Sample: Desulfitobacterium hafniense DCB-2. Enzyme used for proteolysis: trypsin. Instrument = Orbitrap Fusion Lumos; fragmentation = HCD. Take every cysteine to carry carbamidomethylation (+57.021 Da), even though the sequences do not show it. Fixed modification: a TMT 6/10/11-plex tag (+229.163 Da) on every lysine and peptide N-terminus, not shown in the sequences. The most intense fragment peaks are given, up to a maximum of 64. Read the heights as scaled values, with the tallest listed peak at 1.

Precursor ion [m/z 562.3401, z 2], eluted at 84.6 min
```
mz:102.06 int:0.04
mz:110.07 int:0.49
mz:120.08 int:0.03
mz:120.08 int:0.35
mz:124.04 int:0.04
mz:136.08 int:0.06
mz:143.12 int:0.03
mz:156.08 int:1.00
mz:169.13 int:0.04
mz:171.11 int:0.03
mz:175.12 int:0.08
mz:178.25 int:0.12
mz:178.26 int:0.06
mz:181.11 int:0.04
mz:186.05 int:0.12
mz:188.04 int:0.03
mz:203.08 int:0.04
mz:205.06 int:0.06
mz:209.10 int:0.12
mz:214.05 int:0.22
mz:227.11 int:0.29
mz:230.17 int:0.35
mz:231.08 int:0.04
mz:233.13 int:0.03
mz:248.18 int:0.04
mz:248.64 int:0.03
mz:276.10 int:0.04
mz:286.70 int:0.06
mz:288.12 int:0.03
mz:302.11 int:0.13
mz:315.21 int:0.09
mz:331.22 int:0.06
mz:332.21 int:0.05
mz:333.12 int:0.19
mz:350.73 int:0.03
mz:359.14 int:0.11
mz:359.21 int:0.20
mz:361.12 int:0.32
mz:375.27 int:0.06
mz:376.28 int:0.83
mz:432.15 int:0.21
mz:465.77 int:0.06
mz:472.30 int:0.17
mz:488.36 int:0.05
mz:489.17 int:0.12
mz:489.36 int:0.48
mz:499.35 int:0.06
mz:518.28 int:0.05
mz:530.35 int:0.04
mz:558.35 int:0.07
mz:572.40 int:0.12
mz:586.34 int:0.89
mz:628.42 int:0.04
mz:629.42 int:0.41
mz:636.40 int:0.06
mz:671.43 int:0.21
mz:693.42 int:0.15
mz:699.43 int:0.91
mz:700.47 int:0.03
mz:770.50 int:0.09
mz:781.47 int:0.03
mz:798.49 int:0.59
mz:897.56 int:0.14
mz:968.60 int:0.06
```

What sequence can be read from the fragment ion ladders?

The neutral mass calculated from the precursor m/z 562.3401 and charge 2+ is 1122.666 Da.

Take a proton (1.007) as the start and read the b series from the N-terminus:
b1 359.21: +358.20 = E with the terminal +229.16
b2 472.30: +113.09 = L/I
b3 586.34: +114.04 = N
b4 699.43: +113.09 = L/I
b5 798.49: +99.06 = V
b6 897.56: +99.07 = V
b7 968.60: +71.04 = A
Step from the last b ion to MH+ less water: 137.06 = H

The peptide comes out as ELNLVVAH, calculated mass 1122.660 Da. Note that the steps do not separate L from I.

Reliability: high
Matched peaks: 102.06 -> imm(E) | 110.07 -> imm(H) | 143.12 -> int(VA-28) | 156.08 -> y1 | 171.11 -> int(VA) | 209.10 -> y2-18 | 227.11 -> y2 | 230.17 -> whole tag | 331.22 -> a1 | 359.21 -> b1 | 472.30 -> b2 | 558.35 -> a3 | 586.34 -> b3 | 671.43 -> a4 | 699.43 -> b4 | 770.50 -> a5 | 781.47 -> b5-17 | 798.49 -> b5 | 897.56 -> b6 | 968.60 -> b7